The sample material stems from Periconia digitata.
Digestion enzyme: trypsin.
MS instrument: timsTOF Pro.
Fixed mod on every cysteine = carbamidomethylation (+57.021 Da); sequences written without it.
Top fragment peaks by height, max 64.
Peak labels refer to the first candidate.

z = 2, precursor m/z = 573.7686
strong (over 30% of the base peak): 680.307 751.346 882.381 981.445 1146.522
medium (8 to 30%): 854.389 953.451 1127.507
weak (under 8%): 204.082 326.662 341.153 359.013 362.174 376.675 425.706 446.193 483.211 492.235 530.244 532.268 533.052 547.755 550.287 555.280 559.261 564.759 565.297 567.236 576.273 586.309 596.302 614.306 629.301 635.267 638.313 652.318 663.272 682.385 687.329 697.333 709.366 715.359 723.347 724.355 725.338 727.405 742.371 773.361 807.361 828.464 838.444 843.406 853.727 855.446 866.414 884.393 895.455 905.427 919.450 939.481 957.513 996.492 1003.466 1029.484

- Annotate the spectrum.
  m/z 530.244: y9^2+
m/z 446.193: b4
m/z 680.307: b6
m/z 751.346: b7
m/z 882.381: b8
m/z 981.445: b9
m/z 663.272: b6-NH3
m/z 723.347: a7
m/z 854.389: a8
m/z 953.451: a9
m/z 564.759: parent-H2O^2+
m/z 1146.522: parent

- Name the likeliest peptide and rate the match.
  SSDRPHAMVF
ID confidence: 0.98

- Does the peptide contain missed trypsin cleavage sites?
  No missed sites.

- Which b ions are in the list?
  b4, b6, b7, b8 and b9.

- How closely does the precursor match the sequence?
  The error is -5.3 ppm relative to the theoretical m/z of 573.7717.

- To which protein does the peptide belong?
  60S ribosomal protein L6 (PDIGIT_LOCUS1943, A0A9W4U5S3), residues 191 to 200.